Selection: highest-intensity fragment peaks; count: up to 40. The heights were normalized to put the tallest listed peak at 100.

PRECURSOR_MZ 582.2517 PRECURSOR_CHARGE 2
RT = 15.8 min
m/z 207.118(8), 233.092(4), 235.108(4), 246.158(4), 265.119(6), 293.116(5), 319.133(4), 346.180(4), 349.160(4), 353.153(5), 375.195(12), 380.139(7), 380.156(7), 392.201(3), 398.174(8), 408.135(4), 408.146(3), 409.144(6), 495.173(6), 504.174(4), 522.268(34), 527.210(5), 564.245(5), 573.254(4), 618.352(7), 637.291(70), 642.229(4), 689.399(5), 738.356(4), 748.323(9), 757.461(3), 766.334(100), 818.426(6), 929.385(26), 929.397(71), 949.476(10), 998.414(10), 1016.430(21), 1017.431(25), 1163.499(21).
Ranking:
* FSYEDFEAR - high
Modified residues: none
Chemical formula: C53H70N12O18
Monoisotopic mass: 1162.4931 Da
Cleavages seen: 7 of 8
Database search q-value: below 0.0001
Order not fixed by the main ion series: A8-R9
Ions assigned: 246.16: y2; 375.20: y3; 522.27: y4; 637.29: y5; 766.33: y6; 929.40: y7; 1016.43: y8; 235.11: b2; 398.17: b3; 527.21: b4; 642.23: b5; 748.32: y6-H2O; 998.41: y8-H2O; 380.16: b3-H2O; 573.25: precursor-H2O(2+); 1163.50: precursor; 495.17: int(SYED); 1017.43: y8 13C

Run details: Taxon: Akkermansia muciniphila ATCC BAA-835. Sample conditions: strain: ATCC BAA-835; treatment: monoculture; medium: BHI base medium; material: cell pellet; time: 24 h. Peptides were produced with trypsin as the protease. The measurements were made on timsTOF Pro.